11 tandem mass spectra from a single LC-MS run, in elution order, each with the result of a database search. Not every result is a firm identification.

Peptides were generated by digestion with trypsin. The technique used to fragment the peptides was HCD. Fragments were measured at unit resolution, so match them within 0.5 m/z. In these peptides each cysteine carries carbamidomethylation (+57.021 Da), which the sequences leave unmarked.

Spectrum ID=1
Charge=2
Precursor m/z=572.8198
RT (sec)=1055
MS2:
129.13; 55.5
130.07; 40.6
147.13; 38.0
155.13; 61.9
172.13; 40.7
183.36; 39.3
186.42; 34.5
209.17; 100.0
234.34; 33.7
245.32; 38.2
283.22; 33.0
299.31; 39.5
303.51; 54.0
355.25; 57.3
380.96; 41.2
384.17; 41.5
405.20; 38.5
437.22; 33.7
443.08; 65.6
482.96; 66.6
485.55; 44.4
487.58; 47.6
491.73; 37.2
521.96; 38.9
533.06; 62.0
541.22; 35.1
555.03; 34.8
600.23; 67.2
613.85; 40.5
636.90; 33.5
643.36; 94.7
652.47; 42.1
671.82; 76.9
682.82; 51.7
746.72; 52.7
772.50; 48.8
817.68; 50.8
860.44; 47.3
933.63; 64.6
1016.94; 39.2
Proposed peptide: KAAQEIVNSGK
ID confidence: 90%
Share of listed intensity explained: 9%
Bonds covered: 2 of 10
Neutral mass: 1143.625 Da
Order not fixed by the main ion series: K1-V7, N8-G10
Fragment assignments:
mz,ion
147.13,y1
405.20,y4
129.13,y1-H2O
172.13,a2

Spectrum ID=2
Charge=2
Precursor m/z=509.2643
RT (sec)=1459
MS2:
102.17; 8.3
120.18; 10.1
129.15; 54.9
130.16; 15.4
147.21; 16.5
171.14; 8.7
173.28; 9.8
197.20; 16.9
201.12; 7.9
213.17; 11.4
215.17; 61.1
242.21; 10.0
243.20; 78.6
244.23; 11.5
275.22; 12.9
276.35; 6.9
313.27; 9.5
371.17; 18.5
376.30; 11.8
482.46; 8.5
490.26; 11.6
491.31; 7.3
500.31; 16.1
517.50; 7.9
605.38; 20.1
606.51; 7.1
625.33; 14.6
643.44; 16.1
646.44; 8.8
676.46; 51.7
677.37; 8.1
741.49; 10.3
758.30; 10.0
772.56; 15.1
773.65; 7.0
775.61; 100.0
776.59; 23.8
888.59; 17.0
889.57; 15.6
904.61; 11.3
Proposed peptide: EIEELTQR
ID confidence: 75%
Could also be: anything else (confidence 25%)
Neutral mass: 1016.514 Da
Fragment assignments:
mz,ion
517.50,y4
646.44,y5
775.61,y6
888.59,y7
243.20,b2
102.17,a1
215.17,a2
776.59,y6 13C

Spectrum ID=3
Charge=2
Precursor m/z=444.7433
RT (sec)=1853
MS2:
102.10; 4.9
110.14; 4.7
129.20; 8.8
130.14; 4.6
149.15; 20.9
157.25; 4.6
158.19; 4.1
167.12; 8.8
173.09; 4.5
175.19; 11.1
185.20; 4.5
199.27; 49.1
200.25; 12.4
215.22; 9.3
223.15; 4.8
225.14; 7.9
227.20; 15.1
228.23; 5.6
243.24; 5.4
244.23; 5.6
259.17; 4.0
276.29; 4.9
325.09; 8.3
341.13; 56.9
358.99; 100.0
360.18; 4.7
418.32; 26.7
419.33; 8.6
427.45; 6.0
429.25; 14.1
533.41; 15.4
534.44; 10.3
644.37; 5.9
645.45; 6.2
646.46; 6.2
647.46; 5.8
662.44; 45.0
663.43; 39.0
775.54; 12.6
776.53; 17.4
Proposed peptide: LLEDAATR
ID confidence: 99%
Share of listed intensity explained: 35%
Bonds covered: 6 of 7
Neutral mass: 887.472 Da
Order not fixed by the main ion series: none
Fragment assignments:
mz,ion
175.19,y1
276.29,y2
418.32,y4
533.41,y5
662.44,y6
775.54,y7
227.20,b2
157.25,y1-H2O
259.17,y2-NH3
644.37,y6-H2O
645.45,y6-NH3
199.27,a2
419.33,y4 13C

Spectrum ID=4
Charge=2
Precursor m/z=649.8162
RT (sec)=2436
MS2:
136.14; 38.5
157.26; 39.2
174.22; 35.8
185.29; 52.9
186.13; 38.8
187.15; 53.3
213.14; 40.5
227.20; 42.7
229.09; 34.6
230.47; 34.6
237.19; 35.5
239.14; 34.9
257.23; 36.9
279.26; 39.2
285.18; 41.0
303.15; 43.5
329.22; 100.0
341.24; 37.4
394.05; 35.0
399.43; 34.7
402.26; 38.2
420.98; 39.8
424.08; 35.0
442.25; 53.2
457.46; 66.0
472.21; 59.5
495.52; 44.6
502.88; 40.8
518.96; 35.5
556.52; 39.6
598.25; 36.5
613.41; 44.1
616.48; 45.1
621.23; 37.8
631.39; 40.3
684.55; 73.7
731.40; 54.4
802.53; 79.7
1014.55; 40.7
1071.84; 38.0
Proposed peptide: QGDWQQVQPGR
ID confidence: 90%
Share of listed intensity explained: 18%
Bonds covered: 4 of 10
Neutral mass: 1297.618 Da
Order not fixed by the main ion series: Q1-Q5, P9-R11
Fragment assignments:
mz,ion
329.22,y3
457.46,y4
556.52,y5
684.55,y6
157.26,y1-H2O

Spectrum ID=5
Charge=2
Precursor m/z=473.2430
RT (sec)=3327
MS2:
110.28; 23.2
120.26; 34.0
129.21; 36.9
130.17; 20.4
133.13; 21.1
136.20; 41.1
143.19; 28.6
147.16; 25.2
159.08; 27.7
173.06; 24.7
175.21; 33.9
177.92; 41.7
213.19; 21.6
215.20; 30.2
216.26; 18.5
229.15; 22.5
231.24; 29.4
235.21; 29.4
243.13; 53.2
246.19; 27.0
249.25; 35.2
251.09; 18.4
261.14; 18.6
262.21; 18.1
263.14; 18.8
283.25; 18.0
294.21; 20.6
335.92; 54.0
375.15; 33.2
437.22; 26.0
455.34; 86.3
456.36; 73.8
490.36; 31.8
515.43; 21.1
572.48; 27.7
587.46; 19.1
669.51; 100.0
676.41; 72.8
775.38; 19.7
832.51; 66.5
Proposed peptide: LGVWDEAR
ID confidence: 99%
Share of listed intensity explained: 27%
Bonds covered: 7 of 7
Neutral mass: 944.471 Da
Order not fixed by the main ion series: none
Fragment assignments:
mz,ion
175.21,y1
246.19,y2
375.15,y3
490.36,y4
676.41,y5
775.38,y6
832.51,y7
229.15,y2-NH3
143.19,a2
159.08,immonium W

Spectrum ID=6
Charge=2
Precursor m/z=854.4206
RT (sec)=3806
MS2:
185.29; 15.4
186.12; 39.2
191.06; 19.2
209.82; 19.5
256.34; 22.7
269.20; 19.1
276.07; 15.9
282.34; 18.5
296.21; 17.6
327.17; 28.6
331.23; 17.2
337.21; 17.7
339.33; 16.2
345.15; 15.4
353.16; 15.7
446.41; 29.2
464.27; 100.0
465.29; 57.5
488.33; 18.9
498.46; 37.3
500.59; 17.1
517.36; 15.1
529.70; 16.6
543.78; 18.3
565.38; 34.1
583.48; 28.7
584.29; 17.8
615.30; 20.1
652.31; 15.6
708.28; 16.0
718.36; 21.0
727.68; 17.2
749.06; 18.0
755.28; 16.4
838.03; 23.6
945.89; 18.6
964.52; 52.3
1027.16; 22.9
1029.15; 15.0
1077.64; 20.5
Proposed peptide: GQYGPGALDGQTVPGYK
ID confidence: 90%
Share of listed intensity explained: 27%
Bonds covered: 4 of 16
Neutral mass: 1706.827 Da
Order not fixed by the main ion series: G1-Q2, Y3-A7, D9-V13, P14-K17
Fragment assignments:
mz,ion
464.27,y4
964.52,y9
1077.64,y10
186.12,b2
446.41,y4-H2O
331.23,b3-H2O

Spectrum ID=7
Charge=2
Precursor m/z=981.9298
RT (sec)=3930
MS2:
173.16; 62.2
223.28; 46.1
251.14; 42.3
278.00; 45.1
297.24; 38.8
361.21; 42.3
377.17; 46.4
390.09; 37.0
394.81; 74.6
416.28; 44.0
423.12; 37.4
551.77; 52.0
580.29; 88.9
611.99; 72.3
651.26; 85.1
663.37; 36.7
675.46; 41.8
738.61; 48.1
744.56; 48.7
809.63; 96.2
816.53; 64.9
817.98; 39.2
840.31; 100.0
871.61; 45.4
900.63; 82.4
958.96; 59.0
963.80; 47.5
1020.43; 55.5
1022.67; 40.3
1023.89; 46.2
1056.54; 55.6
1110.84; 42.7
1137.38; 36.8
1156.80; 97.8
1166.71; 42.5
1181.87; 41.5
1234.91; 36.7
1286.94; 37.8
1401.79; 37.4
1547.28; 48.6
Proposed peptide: SVTEM[Oxidation]NEEAFASAANGYR
ID confidence: 90%
Share of listed intensity explained: 19%
Bonds covered: 5 of 17
Neutral mass: 1961.845 Da
Order not fixed by the main ion series: S1-E7, E8-F10, A14-R18
Fragment assignments:
mz,ion
580.29,y5
651.26,y6
738.61,y7
809.63,y8
1156.80,y11

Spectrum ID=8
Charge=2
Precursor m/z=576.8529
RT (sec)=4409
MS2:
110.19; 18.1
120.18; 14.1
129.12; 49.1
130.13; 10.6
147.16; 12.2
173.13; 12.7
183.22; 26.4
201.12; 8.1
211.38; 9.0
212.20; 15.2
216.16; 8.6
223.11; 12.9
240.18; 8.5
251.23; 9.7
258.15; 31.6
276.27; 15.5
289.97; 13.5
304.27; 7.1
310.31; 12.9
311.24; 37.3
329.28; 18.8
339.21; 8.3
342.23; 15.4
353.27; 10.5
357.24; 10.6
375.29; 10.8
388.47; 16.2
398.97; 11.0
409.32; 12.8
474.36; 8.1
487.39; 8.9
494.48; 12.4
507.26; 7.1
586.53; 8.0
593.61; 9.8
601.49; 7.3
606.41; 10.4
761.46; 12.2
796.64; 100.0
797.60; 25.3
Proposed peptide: EAGVPLVVLAGK
ID confidence: 99%
Share of listed intensity explained: 52%
Bonds covered: 6 of 11
Neutral mass: 1151.691 Da
Order not fixed by the main ion series: E1-A2, P5-L6, V8-G11
Fragment assignments:
mz,ion
147.16,y1
487.39,y5
586.53,y6
796.64,y8
398.97,y8++
201.12,b2
258.15,b3
357.24,b4
129.12,y1-H2O
183.22,b2-H2O
240.18,b3-H2O
339.21,b4-H2O
173.13,a2
329.28,a4
797.60,y8 13C

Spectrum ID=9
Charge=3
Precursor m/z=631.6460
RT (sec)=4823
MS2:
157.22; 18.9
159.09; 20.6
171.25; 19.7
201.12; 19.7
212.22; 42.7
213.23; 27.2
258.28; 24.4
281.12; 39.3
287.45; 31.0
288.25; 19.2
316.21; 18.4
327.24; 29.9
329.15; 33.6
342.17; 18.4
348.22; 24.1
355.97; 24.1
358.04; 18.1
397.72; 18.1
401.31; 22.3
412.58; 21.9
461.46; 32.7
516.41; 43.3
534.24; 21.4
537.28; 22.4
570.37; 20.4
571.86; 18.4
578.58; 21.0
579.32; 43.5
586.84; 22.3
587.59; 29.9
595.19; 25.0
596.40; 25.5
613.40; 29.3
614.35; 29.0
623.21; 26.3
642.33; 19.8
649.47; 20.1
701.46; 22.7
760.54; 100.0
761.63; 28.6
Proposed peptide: QETYTIPNSVEDVEIR
ID confidence: 90%
Share of listed intensity explained: 30%
Bonds covered: 4 of 15
Neutral mass: 1891.916 Da
Order not fixed by the main ion series: Q1-E2, T3-I6, P7-V10, E11-D12, V13-R16
Fragment assignments:
mz,ion
516.41,y4
760.54,y6
579.32,y10++
258.28,b2
157.22,y1-H2O
613.40,y5-H2O
342.17,b3-NH3
623.21,b5 or b11-H2O++
761.63,y6 13C

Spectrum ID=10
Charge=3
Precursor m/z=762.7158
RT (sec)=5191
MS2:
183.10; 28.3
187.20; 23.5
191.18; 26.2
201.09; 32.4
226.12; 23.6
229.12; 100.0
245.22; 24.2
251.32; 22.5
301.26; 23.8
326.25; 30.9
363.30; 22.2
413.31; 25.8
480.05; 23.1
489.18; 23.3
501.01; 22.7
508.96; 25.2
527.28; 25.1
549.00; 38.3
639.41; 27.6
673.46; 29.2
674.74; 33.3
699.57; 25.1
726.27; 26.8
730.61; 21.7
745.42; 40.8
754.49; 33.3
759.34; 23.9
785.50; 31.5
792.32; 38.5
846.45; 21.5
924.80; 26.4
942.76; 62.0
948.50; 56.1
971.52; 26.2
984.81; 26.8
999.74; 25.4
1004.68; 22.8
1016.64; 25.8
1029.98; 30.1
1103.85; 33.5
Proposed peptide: VEYPIDPTMHVLVGDGSEVTK
ID confidence: 90%
Share of listed intensity explained: 25%
Bonds covered: 5 of 20
Neutral mass: 2285.126 Da
Order not fixed by the main ion series: V1-E2, Y3-P4, I5-D6, P7-V11, L12-V13, G14-K21
Fragment assignments:
mz,ion
792.32,y8
1004.68,y10
785.50,y15++
1029.98,y19++
229.12,b2
489.18,b4
245.22,b4++
201.09,a2

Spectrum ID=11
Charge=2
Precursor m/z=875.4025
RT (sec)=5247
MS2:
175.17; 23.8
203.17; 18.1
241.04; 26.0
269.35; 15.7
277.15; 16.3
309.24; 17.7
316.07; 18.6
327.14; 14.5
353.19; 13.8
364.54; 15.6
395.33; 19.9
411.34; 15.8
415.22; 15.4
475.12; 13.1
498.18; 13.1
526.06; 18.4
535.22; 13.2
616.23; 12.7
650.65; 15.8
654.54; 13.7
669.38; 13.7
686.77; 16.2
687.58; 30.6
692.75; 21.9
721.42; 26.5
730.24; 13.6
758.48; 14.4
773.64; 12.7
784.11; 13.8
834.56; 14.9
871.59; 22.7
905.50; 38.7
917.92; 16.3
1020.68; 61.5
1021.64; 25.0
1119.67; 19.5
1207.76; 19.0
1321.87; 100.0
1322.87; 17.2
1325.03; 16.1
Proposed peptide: EEGIDSVDALCALSDR
ID confidence: 99%
Share of listed intensity explained: 43%
Bonds covered: 8 of 15
Neutral mass: 1748.790 Da
Order not fixed by the main ion series: E1-G3, D5-S6, C11-D15
Fragment assignments:
mz,ion
175.17,y1
721.42,y6
834.56,y7
905.50,y8
1020.68,y9
1119.67,y10
1321.87,y12
316.07,b3
411.34,b4-H2O
1021.64,y9 13C
1322.87,y12 13C